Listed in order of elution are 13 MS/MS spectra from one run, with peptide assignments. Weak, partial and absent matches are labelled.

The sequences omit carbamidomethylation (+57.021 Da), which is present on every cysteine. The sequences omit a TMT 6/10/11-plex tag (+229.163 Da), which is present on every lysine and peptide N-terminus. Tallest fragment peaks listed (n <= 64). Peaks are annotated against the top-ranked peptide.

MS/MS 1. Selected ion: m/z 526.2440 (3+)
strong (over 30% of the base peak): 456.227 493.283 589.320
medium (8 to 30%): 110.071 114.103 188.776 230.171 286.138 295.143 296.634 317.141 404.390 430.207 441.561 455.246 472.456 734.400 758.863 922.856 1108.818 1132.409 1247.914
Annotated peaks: no ion series assigned
Peptide: no peptide assigned

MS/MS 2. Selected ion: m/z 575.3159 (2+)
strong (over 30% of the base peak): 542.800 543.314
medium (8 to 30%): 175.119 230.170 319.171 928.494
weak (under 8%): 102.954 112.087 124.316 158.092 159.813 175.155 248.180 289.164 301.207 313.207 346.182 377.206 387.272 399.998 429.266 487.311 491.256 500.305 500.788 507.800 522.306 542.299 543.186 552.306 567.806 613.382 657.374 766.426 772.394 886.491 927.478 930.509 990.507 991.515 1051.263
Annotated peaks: 175.119 y1 +R; 289.164 y2 +N; 301.207 b1 +A; 500.305 b3 +AQ; 613.382 b4 +L; 158.092 y1-NH3; 543.314 p-CH4SO^2; 112.087 Imm-R-NH3; 230.170 tag ion
Peptide: AAQLTM(+15.99)NR
Assignment confidence: 0.75
Competing matches: something else (confidence 0.25)

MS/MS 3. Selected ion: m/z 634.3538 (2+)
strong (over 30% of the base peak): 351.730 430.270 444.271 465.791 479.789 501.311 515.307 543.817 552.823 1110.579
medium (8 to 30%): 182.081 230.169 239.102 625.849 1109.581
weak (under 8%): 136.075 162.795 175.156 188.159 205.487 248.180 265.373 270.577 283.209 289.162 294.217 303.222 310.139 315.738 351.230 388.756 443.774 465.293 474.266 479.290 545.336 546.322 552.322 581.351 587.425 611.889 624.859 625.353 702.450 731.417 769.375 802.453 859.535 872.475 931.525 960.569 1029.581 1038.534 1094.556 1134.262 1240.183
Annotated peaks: 182.081 y1 +Y; 239.102 y2 +G; 310.139 y3 +A; 587.425 b1 +K; 702.450 b2 +D; 444.271 b4^2 +GQ; 479.789 b5^2 +A; 515.307 b6^2 +A; 543.817 b7^2 +G; 625.353 p-H2O^2; 136.075 Imm-Y; 230.169 tag ion
Peptide: KDGQAAGY
Assignment confidence: 0.85
Competing matches: something else (confidence 0.15)
Molecular formula: C50[13C]8H92N12[15N]2O17 | Monoisotopic mass: 1266.6974 Da | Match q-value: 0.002 | Order not shown by the fragments: G3-Q4

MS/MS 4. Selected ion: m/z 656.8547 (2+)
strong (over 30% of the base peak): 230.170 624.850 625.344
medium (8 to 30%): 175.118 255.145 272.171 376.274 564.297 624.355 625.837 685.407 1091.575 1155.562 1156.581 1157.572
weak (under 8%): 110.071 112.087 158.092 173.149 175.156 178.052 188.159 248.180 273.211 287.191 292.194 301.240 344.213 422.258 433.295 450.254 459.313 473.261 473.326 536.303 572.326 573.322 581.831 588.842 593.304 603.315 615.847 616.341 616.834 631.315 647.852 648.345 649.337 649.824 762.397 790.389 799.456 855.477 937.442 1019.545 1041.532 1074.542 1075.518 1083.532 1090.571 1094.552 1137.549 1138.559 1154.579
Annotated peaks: 376.274 y1 +K; 287.191 b1 +G; 450.254 b2 +Y; 564.297 b3 +N; 790.389 b5 +PE; 459.313 y2-CH4SO; 685.407 y4-CH4SO; 422.258 a2; 536.303 a3; 762.397 a5; 624.850 p-CH4SO^2; 230.170 tag ion
Peptide: GYNPEM(+15.99)K
Assignment confidence: 0.50
Competing matches: something else (confidence 0.50)

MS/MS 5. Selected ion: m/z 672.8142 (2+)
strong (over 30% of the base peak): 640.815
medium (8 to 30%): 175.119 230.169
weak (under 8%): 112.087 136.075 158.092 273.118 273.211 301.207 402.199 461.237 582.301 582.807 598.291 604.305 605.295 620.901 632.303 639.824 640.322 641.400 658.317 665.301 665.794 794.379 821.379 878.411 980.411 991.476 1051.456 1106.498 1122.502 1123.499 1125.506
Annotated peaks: 175.119 y1 +R; 301.207 b1 +A; 461.237 b2 +C; 158.092 y1-NH3; 273.118 y2-NH3; 605.295 y5-H2O; 658.317 b4-CH4SO; 821.379 b5-CH4SO; 273.211 a1; 640.815 p-CH4SO^2; 112.087 Imm-R-NH3; 136.075 Imm-Y; 230.169 tag ion
Peptide: ACM(+15.99)NYGLDR
Assignment confidence: 0.55
Competing matches: something else (confidence 0.45)

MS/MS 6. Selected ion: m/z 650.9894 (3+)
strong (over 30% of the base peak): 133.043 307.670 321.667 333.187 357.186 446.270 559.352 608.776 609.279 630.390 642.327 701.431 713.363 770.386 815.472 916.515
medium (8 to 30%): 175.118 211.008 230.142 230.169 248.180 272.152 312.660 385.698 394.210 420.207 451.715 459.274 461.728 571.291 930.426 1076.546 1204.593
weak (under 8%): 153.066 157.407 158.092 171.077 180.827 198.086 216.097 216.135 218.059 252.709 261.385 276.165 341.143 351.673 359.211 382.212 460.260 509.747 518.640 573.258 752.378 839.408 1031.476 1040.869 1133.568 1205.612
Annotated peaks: no ion series assigned
Peptide: no reliable match

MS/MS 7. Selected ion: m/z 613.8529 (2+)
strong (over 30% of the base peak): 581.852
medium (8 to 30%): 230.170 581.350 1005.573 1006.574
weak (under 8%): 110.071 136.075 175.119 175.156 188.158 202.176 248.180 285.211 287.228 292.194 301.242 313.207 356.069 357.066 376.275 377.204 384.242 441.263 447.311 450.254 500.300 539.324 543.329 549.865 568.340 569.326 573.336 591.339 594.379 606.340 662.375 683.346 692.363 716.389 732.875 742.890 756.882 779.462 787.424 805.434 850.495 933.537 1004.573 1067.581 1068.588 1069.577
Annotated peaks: no ion series assigned
Peptide: no reliable match

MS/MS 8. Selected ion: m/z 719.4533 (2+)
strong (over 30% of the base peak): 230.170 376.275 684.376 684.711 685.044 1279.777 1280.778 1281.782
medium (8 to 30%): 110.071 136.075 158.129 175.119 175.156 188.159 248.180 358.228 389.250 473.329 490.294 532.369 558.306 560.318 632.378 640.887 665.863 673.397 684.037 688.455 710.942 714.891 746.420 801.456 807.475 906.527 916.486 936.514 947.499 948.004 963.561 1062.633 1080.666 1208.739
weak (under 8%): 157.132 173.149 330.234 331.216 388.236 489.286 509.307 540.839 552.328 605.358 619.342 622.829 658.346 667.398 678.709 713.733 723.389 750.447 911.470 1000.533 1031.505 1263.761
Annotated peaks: no ion series assigned
Peptide: no confident match

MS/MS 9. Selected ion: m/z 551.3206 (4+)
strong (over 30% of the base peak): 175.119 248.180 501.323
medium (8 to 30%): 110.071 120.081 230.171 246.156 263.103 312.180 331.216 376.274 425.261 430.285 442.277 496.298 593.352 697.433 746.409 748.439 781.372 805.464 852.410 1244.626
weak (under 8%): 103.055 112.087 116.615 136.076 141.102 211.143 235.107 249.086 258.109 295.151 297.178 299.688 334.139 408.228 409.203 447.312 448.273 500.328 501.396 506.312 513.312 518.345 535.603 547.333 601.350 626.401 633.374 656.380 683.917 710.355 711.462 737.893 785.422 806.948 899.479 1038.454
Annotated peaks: no ion series assigned
Peptide: unknown

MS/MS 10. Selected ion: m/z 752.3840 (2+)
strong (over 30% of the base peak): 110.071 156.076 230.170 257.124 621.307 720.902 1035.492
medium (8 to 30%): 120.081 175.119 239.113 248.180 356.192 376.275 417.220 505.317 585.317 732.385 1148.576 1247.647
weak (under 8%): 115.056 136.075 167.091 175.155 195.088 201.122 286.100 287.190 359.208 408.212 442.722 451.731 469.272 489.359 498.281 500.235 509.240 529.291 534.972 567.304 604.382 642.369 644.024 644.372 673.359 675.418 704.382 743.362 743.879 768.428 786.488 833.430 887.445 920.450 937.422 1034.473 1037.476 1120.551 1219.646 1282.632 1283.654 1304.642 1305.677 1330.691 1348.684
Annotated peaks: no ion series assigned
Peptide: no peptide assigned

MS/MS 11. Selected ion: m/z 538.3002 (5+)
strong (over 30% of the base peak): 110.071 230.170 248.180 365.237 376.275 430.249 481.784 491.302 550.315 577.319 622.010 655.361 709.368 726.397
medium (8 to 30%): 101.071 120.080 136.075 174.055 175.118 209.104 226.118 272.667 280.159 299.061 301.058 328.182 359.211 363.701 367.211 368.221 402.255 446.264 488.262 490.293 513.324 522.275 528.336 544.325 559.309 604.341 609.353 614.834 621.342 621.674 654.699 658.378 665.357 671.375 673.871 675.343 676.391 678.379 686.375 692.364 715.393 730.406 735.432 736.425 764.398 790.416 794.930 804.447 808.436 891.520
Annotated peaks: no ion series assigned
Peptide: unassigned

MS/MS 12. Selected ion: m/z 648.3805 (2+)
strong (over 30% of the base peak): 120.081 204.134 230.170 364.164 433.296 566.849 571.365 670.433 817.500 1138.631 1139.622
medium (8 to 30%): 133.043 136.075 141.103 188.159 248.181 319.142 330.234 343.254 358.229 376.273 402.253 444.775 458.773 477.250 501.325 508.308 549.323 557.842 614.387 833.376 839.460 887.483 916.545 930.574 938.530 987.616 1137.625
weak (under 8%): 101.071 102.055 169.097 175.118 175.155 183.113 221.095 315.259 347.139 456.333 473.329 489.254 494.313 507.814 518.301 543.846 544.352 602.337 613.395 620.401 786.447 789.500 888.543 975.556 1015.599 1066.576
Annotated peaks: no ion series assigned
Peptide: none found

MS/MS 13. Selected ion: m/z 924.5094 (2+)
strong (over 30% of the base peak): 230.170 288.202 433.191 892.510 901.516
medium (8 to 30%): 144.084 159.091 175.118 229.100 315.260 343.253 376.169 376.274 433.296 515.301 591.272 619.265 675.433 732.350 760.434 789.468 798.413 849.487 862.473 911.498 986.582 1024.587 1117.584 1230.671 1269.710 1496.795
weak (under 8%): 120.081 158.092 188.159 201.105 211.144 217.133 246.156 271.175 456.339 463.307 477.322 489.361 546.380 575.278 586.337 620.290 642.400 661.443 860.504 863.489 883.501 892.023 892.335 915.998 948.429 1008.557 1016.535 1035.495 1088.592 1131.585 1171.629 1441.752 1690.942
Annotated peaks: 175.118 y1 +R; 288.202 y2 +L; 760.434 y6; 343.253 b1 +I; 515.301 b3 +GD; 586.337 b4 +A; 1088.592 b8; 158.092 y1-NH3; 271.175 y2-NH3; 1269.710 y11-CH4SO; 798.413 b6-CH4SO; 911.498 b7-CH4SO; 1024.587 b8-CH4SO; 315.260 a1; 892.510 p-CH4SO^2; 915.998 p-NH3^2; 120.081 Imm-F; 230.170 tag ion
Peptide: IGDAM(+15.99)ELLPIFDLR
Assignment confidence: 0.85
Competing matches: something else (confidence 0.15)
Molecular formula: C81[13C]4H139N18[15N]O24S | Monoisotopic mass: 1847.0066 Da | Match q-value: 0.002 | Protein match: Lipoprotein signal peptidase (lspA, A0A3T1CEQ4) | Order not shown by the fragments: G2-D3, M5-L8, P9-D12
Probably co-isolated: IIGEFAPVDWIK, 2+, precursor 923.55. Ions: 376.274 y1; 456.339 b2; 489.361 y2; 642.400 b4; 675.433 y3; 789.468 b5; 860.504 b6; 986.582 y6

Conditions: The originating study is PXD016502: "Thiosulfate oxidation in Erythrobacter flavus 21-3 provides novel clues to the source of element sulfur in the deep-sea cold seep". Origin (species): Qipengyuania flava. The study asks how the cold-seep bacterium Erythrobacter flavus 21-3, which lacks the Sox complex, oxidises thiosulfate and makes zero-valent sulfur. TMT proteomics compared cells grown in 2216E medium with or without 40 mM thiosulfate, harvested at 18 h and 36 h, in three biological replicates. Candidate genes were then tested with knockout mutants. The sample: strain: 21-3; genome: CP032228; material: cells; genotype: wild type; medium: 2216E marine broth in artificial seawater. Proteins were digested with trypsin. The mass spectrometer used was Q Exactive Plus, with HCD as the fragmentation method.